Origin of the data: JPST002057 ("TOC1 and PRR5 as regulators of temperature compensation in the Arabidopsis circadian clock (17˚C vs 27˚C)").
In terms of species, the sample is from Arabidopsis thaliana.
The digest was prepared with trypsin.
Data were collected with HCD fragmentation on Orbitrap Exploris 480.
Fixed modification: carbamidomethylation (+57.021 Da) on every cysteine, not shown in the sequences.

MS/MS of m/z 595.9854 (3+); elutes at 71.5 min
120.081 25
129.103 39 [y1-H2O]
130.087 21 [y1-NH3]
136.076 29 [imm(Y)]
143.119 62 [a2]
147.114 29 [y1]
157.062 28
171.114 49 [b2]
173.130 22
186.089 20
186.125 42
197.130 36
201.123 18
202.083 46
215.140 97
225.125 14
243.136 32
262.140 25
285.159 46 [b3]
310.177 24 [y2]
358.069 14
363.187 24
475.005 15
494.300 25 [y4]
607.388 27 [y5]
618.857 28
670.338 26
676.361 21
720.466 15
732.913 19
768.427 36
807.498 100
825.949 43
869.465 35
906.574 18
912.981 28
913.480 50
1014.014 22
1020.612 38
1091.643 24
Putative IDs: {"LGNASGM[+15.9949]APRAHIAIYK": "probable, 90%"}
Modifications: oxidation on M7 | Formula: C78H128N24O22S | Mass error: -0.7 ppm | Measured neutral mass: 1784.934 Da